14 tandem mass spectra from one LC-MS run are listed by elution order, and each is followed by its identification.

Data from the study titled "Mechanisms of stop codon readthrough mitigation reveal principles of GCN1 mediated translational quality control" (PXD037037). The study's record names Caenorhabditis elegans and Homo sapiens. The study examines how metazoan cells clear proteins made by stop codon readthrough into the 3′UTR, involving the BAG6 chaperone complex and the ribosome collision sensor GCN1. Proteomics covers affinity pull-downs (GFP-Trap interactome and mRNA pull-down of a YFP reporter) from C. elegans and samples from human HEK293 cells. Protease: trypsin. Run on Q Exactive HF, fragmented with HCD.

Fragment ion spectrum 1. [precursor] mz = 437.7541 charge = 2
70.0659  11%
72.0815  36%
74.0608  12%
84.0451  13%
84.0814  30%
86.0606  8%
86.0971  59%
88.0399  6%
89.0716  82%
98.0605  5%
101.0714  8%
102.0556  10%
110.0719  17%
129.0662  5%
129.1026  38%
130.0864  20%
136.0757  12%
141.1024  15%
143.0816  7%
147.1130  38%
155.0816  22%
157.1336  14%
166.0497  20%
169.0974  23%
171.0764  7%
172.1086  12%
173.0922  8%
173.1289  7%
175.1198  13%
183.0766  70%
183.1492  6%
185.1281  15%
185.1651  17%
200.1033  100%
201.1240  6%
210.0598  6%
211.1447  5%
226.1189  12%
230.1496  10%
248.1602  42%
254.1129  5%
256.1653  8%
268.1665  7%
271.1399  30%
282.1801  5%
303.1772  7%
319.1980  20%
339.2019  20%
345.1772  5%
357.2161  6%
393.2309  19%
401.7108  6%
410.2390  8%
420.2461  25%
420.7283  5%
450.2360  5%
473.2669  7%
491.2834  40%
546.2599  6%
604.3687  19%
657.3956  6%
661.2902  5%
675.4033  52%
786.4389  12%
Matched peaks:
imm. T	74.0608
imm. Q-17	84.0451
imm. K-17	84.0814
imm. L/I	86.0971
imm. Q	101.0714
y1-18	129.1026
y1-17	130.0864
y1	147.1130
int(AT-18)	155.0816
int(AI-28)	157.1336
a2	172.1086
int(AT)	173.0922
b2-17	183.0766
int(AI)	185.1281
b2	200.1033
y2-18	230.1496
y2	248.1602
b3-17	254.1129
int(AIA)	256.1653
b3	271.1399
y3	319.1980
int(ATAT)	345.1772
int(AIAT)	357.2161
y8-18^2	393.2309
y4	420.2461
y5	491.2834
y6	604.3687
y7-18	657.3956
y7	675.4033
y8-17	786.4389
Possible sequences:
#1 AQAIATATK | very high
Modifications: none
Intensity explained: 64%
Protein match: K Homology domain-containing protein (vgln-1, Q17832)
Taxon: Caenorhabditis elegans

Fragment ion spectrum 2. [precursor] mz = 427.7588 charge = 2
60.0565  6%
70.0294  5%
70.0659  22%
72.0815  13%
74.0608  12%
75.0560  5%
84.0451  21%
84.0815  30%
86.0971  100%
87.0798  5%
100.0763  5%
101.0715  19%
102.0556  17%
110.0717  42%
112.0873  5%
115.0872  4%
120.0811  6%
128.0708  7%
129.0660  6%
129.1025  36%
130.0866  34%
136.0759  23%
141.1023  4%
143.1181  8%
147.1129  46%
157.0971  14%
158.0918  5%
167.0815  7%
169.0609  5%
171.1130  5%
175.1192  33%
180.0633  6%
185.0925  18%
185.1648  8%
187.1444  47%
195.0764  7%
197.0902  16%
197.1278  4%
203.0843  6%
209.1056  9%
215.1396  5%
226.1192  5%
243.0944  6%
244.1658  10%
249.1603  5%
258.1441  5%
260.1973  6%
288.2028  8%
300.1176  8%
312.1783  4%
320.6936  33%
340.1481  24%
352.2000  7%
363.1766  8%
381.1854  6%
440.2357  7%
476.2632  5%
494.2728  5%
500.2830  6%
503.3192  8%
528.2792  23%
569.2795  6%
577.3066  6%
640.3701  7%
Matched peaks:
a1	74.0608
imm. K-17	84.0815
imm. L/I	86.0971
imm. H	110.0717
y1-18	129.1025
y1-17	130.0866
y1	147.1129
a2	187.1444
b2-18	197.1278
int(HA)	209.1056
b2	215.1396
y2	260.1973
y6-17^2	312.1783
y6^2	320.6936
b3	352.2000
int(HAAT)	381.1854
b5-18	476.2632
b5	494.2728
y5	503.3192
b6-18	577.3066
Possible sequences:
#1 TLHAATIK | very high
Modifications: none
Intensity explained: 50%
Protein match: Coatomer subunit beta (copb-1, Q9TYL9)
Taxon: Caenorhabditis elegans

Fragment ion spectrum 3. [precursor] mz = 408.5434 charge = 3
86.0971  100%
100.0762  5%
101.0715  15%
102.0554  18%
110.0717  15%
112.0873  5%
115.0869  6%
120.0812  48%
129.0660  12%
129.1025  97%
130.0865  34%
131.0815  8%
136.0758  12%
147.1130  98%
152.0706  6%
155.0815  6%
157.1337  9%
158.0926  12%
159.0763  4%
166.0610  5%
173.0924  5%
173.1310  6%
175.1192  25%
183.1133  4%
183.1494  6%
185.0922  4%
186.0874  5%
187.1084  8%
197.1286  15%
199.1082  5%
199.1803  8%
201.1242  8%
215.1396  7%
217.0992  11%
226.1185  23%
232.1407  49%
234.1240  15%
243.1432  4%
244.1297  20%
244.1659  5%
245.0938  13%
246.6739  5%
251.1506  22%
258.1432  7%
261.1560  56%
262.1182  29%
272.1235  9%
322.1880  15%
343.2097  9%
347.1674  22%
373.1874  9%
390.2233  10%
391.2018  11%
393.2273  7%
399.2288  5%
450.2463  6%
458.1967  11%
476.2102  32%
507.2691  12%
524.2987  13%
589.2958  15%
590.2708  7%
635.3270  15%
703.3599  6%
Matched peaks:
imm. L/I	86.0971
imm. Q	101.0715
imm. E	102.0554
imm. H	110.0717
imm. R-17	112.0873
y1-17	158.0926
y1	175.1192
int(AGG)	186.0874
y2	232.1407
b2	251.1506
b3	322.1880
y3	347.1674
b4	393.2273
b5	450.2463
y4-18	458.1967
y4	476.2102
b6	507.2691
y5	589.2958
b7	635.3270
Possible sequences:
#1 IHAAGGQIEDGR | very high
Modifications: none
Intensity explained: 37%
Protein match: Protein phosphatase ppm-1.G (ppm-1.G, P49595)
Taxon: Caenorhabditis elegans

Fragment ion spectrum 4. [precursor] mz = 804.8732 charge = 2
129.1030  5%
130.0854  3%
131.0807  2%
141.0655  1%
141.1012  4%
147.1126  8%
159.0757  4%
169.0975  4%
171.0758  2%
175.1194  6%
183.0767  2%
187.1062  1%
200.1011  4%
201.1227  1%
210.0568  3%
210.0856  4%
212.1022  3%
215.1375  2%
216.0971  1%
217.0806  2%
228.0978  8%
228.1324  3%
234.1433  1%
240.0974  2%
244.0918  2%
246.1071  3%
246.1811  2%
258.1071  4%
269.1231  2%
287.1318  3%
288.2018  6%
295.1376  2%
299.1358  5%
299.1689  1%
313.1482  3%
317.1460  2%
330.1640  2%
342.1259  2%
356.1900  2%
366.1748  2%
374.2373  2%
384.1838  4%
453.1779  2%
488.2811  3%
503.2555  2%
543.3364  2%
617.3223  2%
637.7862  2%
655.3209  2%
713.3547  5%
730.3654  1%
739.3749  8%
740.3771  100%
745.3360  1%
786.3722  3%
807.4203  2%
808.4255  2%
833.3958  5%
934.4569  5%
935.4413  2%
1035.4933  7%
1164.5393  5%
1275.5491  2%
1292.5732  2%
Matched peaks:
y1-18	129.1030
y1-17	130.0854
a2	131.0807
b2-18	141.0655
y1	147.1126
b2	159.0757
b3-18	228.0978
b3	246.1071
int(SAQ-18)	269.1231
int(SAQ)	287.1318
b4-18	299.1358
b4	317.1460
y3	374.2373
y4	488.2811
y5	617.3223
y11-18^2	637.7862
y7	833.3958
y8	934.4569
y9	1035.4933
y10	1164.5393
y11-17	1275.5491
Possible sequences:
#1 ASSAQETTSEENNLK | very high
Modifications: none
Intensity explained: 28%
Protein match: Ectopic P granules protein 2 (epg-2, Q95XR4)
Taxon: Caenorhabditis elegans

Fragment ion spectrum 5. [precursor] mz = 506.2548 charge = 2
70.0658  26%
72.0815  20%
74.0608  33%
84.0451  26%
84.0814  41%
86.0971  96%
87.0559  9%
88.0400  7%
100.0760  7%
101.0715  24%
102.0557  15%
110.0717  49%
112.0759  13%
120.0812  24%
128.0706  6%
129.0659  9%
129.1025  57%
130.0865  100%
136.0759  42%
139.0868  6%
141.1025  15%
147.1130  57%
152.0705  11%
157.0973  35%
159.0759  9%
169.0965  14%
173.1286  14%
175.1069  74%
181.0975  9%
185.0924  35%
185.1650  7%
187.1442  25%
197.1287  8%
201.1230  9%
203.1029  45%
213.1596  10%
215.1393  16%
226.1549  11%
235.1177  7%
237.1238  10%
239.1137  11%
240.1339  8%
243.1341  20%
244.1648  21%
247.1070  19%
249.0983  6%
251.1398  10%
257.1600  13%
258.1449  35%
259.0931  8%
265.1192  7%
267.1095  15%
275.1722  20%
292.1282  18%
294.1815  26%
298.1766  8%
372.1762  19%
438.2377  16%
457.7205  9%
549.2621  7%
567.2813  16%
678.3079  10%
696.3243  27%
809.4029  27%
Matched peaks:
a1	74.0608
imm. E-18	84.0451
imm. K-17	84.0814
imm. L/I	86.0971
imm. Q	101.0715
imm. E	102.0557
y1-18	129.1025
y1-17	130.0865
imm. Y	136.0759
y1	147.1130
a2	175.1069
b2-18	185.0924
int(TL-28)	187.1442
int(TL-18)	197.1287
b2	203.1029
int(TL)	215.1393
int(LE)	243.1341
y2-18	257.1600
y2-17	258.1449
int(EE)	259.0931
y2	275.1722
int(YQ)	292.1282
b3-18	298.1766
int(LEE)	372.1762
y3	438.2377
y4-18	549.2621
y4	567.2813
y5-18	678.3079
y5	696.3243
y6	809.4029
Possible sequences:
#1 TTLEEYQK | very high
Modifications: none
Intensity explained: 67%
Protein match: fumarate reductase (NADH) (CELE_F48E8.3, Q09567)
Taxon: Caenorhabditis elegans

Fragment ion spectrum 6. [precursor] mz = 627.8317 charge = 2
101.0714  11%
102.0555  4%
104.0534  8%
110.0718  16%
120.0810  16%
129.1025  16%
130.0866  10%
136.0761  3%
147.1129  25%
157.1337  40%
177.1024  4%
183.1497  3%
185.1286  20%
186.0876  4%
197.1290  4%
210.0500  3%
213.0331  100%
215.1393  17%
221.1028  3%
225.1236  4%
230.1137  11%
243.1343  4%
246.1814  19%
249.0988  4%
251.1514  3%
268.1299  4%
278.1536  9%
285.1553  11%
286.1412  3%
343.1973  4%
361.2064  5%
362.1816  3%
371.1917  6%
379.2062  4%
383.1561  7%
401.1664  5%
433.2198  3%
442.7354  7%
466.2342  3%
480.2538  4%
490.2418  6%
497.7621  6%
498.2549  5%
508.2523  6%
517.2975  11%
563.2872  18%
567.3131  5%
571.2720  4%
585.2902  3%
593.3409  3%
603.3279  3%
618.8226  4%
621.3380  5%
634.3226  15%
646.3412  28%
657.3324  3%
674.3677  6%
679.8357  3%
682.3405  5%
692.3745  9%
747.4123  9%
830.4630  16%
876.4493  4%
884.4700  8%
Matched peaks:
imm. Q	101.0714
a1	102.0555
imm. M	104.0534
imm. H	110.0718
y1-18	129.1025
y1-17	130.0866
y1	147.1129
a2	215.1393
b2-18	225.1236
b2	243.1343
int(PST-18)	268.1299
y2	278.1536
int(PST)	286.1412
a3	343.1973
b3	371.1917
y3	379.2062
y8^2	442.7354
y4	466.2342
b9-18^2	480.2538
b4-18	490.2418
y9-18^2	497.7621
y9-17^2	498.2549
b4	508.2523
y5	563.2872
a5	593.3409
b5-18	603.3279
precursor-18^2	618.8226
b5	621.3380
y6	634.3226
b6-18	674.3677
b6	692.3745
y7	747.4123
b8	876.4493
y8	884.4700
Possible sequences:
#1 EIQHLAPSTMK | very high
Modifications: none
Intensity explained: 43%
Protein match: Actin (act-5, O45815)
Taxon: Caenorhabditis elegans

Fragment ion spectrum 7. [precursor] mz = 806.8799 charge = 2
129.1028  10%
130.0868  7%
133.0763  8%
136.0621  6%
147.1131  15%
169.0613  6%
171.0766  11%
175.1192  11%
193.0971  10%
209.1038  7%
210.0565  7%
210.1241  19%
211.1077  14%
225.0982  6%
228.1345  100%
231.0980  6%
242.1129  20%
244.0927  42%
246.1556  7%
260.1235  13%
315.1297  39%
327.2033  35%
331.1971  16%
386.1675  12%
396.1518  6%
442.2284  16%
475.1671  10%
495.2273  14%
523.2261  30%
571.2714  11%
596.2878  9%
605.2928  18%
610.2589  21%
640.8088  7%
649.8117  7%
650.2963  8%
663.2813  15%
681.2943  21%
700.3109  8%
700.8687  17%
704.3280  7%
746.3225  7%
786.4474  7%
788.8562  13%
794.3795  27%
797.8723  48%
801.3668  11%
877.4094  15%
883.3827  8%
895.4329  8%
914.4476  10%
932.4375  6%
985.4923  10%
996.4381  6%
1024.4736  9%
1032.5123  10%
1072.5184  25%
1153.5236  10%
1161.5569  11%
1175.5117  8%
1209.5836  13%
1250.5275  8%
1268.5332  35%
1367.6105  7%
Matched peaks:
b2-17	169.0613
y1	175.1192
y2	246.1556
b3	315.1297
y11-18^2	640.8088
y11^2	649.8117
y7	786.4474
precursor-18^2	797.8723
y9	1032.5123
y10	1161.5569
Possible sequences:
#1 GQEHEMDGQLIEAR | high
Modifications: none
Intensity explained: 16%
Protein match: Structural maintenance of chromosomes protein 4 (smc-4, Q20060)
Taxon: Caenorhabditis elegans

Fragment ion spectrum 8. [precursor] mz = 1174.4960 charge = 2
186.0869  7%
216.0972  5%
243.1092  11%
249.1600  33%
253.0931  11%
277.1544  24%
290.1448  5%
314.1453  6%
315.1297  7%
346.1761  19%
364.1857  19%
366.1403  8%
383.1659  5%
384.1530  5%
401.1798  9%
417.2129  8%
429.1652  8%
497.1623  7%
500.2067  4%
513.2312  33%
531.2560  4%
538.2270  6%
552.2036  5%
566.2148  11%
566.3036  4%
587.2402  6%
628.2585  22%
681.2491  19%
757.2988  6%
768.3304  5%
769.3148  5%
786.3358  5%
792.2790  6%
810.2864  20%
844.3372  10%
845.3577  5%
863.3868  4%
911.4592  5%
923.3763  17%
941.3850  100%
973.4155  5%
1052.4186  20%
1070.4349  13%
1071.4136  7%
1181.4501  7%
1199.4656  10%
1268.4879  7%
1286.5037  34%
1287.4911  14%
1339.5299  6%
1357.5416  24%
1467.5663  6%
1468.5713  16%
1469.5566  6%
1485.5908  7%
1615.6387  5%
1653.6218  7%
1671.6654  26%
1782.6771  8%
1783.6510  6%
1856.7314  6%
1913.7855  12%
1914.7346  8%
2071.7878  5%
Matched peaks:
int(GQ)	186.0869
int(SAG)	216.0972
int(GGQ)	243.1092
a2	249.1600
int(DH)	253.0931
b2	277.1544
int(AGGQ)	314.1453
int(QGE)	315.1297
b3-18	346.1761
b3	364.1857
b4-18	417.2129
int(PSED)	429.1652
int(EDHD)	497.1623
y4	513.2312
b6-18	531.2560
y5	628.2585
int(PSEDHD)	681.2491
y6	757.2988
y7	844.3372
b9	863.3868
y8-18	923.3763
y8	941.3850
y9-18	1052.4186
y9	1070.4349
y10-18	1181.4501
y10	1199.4656
y11-18	1268.4879
y11	1286.5037
y12-18	1339.5299
y12	1357.5416
y13-18	1467.5663
y13-17	1468.5713
y13	1485.5908
y15-18	1653.6218
y15	1671.6654
y16-17	1782.6771
y17	1856.7314
y18	1913.7855
Possible sequences:
#1 LYSAGGQGEQASEEPSEDHDEL | very high
Modifications: none
Intensity explained: 77%
Protein match: Endoplasmic reticulum chaperone BiP homolog (hsp-4, P20163)
Taxon: Caenorhabditis elegans

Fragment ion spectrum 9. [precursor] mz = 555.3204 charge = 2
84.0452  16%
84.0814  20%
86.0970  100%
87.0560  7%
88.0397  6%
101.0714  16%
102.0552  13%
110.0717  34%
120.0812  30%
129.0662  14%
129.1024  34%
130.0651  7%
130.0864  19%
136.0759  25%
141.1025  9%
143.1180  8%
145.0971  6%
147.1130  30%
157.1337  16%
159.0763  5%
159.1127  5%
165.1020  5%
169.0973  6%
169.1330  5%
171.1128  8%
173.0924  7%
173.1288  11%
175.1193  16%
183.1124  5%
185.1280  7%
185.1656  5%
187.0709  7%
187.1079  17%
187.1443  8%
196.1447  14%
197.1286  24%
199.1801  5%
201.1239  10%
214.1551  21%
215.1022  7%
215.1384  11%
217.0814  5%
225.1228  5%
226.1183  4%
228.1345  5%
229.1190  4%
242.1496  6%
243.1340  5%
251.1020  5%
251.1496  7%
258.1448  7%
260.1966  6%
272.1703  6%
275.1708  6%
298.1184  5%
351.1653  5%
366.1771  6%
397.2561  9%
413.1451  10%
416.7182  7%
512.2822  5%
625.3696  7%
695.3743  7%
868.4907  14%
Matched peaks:
imm. Q-17	84.0452
imm. K-17	84.0814
imm. L/I	86.0970
imm. D	88.0397
a1	101.0714
imm. H	110.0717
y1-18	129.1024
y1-17	130.0864
y1	147.1130
a2	214.1551
b2-17	225.1228
b2	242.1496
int(IGS)	258.1448
y2	260.1966
int(LDH)	366.1771
y3	397.2561
b8-18^2	416.7182
y4	512.2822
y5	625.3696
b7-18	695.3743
y8	868.4907
Possible sequences:
#1 QIGSVLDHLK | very high
Modifications: none
Intensity explained: 49%
Protein match: ATPase morc-1 (morc-1, Q23243)
Taxon: Caenorhabditis elegans

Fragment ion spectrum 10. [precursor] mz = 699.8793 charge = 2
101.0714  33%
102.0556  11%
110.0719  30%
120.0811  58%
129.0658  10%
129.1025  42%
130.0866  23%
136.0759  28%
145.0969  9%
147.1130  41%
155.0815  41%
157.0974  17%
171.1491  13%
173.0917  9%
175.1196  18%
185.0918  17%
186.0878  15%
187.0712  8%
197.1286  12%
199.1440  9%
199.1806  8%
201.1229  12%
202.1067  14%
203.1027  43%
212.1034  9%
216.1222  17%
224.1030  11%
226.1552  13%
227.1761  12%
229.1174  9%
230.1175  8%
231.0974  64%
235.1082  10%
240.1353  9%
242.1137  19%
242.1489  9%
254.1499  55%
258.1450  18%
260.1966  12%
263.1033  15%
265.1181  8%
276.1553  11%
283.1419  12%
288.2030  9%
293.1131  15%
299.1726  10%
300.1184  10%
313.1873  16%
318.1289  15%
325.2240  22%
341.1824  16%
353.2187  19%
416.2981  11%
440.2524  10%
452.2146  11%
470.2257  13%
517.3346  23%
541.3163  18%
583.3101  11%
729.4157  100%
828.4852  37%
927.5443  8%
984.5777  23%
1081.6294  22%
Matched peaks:
imm. E	102.0556
y1-18	129.1025
y1-17	130.0866
y1	147.1130
a2	203.1027
int(SPG-18)	224.1030
b2	231.0974
int(GTV-18)	240.1353
int(SPG)	242.1137
int(PGV)	254.1499
int(GTV)	258.1450
y2	260.1966
b3-18	300.1184
b3	318.1289
int(SPGV)	341.1824
int(PGVV)	353.2187
int(PDGTV)	470.2257
y5	517.3346
y11^2	541.3163
int(PDGTVL)	583.3101
y7	729.4157
y8	828.4852
y9	927.5443
y10	984.5777
y11	1081.6294
Possible sequences:
#1 TESPGVVPDGTVLK | very high
Modifications: none
Intensity explained: 53%
Protein match: UTP--glucose-1-phosphate uridylyltransferase (CELE_D1005.2, Q18910)
Taxon: Caenorhabditis elegans

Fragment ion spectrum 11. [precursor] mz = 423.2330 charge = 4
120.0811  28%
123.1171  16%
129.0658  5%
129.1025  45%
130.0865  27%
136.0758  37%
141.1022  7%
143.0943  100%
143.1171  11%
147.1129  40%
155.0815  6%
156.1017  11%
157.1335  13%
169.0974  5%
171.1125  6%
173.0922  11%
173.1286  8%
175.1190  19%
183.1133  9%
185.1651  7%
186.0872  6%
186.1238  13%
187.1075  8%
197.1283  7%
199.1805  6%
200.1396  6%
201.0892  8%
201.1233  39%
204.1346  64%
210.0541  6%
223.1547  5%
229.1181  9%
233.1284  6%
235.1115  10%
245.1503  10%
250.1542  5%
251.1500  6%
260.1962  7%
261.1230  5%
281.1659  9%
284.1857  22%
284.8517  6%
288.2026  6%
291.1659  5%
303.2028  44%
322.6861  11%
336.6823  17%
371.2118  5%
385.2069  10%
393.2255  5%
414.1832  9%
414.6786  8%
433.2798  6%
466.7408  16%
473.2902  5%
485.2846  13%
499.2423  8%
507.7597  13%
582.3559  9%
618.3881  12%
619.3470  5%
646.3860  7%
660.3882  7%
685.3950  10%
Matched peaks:
y1-18	129.1025
y1-17	130.0865
imm. Y	136.0758
y1	147.1129
y2-18	186.1238
y2-17	187.1075
y2	204.1346
a2	233.1284
b2	261.1230
y3	303.2028
y7-17^2	371.2118
int(DLVG)	385.2069
b8^2	466.7408
Possible sequences:
#1 YPHLVHGQLNDLVGK | high
Modifications: none
Intensity explained: 35%
Protein match: Hypoxia up-regulated protein 1 (CELE_T24H7.2, Q22758)
Taxon: Caenorhabditis elegans

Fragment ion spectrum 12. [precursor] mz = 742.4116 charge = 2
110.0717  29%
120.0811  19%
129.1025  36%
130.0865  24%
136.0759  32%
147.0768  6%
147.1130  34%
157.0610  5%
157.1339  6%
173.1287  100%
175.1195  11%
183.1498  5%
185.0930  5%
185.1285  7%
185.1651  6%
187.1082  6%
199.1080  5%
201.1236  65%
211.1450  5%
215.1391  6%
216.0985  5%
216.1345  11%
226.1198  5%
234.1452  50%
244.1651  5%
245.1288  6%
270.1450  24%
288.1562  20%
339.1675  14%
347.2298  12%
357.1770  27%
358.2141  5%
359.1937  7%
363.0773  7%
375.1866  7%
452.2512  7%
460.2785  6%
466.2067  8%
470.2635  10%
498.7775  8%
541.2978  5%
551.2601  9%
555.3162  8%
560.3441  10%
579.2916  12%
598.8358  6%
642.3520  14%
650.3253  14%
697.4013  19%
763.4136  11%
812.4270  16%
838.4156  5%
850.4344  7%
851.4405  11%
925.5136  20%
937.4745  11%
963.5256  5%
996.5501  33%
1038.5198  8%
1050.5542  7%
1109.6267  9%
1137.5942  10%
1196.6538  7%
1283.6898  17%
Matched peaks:
imm. H	110.0717
y1-18	129.1025
y1-17	130.0865
y1	147.1130
int(LA-28)	157.1339
a2	173.1287
int(LA)	185.1285
b2	201.1236
y2-18	216.1345
y2	234.1452
b3-18	270.1450
b3	288.1562
y3	347.2298
b4-18	357.1770
int(SSLA)	359.1937
b4	375.1866
int(DHNV)	466.2067
b5-18	470.2635
y9^2	498.7775
b6-18	541.2978
y10^2	555.3162
y5	560.3441
y11^2	598.8358
y12^2	642.3520
y6	697.4013
y7	812.4270
y8	925.5136
y9	996.5501
b10	1038.5198
y10	1109.6267
b11	1137.5942
y11	1196.6538
y12	1283.6898
Possible sequences:
#1 SLSSLALDHNVISK | very high
Modifications: none
Intensity explained: 72%
Protein match: P-granule-associated novel protein 1 (pan-1, Q9U3A0)
Taxon: Caenorhabditis elegans

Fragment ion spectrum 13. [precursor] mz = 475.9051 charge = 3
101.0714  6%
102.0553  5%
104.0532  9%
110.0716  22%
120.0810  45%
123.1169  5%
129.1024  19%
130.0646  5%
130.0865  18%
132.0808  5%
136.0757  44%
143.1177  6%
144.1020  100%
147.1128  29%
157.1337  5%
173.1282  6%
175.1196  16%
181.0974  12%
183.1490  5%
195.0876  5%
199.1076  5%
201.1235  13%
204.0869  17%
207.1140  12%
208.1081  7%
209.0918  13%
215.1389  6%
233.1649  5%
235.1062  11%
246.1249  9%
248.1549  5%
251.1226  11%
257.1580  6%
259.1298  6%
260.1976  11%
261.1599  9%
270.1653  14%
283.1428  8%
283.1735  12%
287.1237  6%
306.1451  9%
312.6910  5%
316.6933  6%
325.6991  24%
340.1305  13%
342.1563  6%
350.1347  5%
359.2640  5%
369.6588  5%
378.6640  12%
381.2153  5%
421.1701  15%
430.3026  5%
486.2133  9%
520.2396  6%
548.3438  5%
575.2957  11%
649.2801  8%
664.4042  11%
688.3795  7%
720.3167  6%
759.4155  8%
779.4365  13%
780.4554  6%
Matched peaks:
a1	101.0714
imm. M	104.0532
imm. H	110.0716
imm. F	120.0810
y1-18	129.1024
y1-17	130.0865
imm. Y	136.0757
y1	147.1128
b2-18	208.1081
b2-17	209.0918
b3-17	340.1305
int(GHF)	342.1563
y3	381.2153
b4-18	486.2133
y5	575.2957
b5-18	649.2801
y6	688.3795
b6-18	720.3167
y7	759.4155
Possible sequences:
#1 QPMFYALGHFSK | high
Modifications: none
Intensity explained: 38%
Protein match: Putative glucosylceramidase 3 (gba-3, G5ECR8)
Taxon: Caenorhabditis elegans

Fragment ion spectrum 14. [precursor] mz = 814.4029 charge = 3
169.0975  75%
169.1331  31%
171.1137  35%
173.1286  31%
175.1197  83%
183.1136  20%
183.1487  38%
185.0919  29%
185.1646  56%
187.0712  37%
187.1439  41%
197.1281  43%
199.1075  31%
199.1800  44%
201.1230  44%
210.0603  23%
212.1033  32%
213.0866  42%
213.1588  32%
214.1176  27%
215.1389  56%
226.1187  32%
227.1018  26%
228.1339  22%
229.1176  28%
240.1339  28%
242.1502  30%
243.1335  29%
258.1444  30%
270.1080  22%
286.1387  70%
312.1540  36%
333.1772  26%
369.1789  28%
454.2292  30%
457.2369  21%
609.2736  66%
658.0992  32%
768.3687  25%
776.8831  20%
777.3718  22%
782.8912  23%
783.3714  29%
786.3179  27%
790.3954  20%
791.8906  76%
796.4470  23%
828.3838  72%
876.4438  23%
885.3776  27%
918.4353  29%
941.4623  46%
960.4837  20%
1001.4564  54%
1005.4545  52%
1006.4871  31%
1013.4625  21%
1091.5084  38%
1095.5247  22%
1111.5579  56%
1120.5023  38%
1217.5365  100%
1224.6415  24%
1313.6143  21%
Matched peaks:
y2-18	258.1444
int(PDG)	270.1080
int(VGE)	286.1387
y3	333.1772
y11^2	609.2736
b7	828.3838
b8	941.4623
y9	1005.4545
y18^2	1006.4871
b10	1111.5579
y10	1120.5023
y11	1217.5365
b11	1224.6415
y12-17	1313.6143
Possible sequences:
#1 MANIHNFILGLPDGYDTHVGEK | high
Modifications: none
Intensity explained: 28%
Protein match: ABC-type xenobiotic transporter (pgp-2, A0A0K3AQN5)
Taxon: Caenorhabditis elegans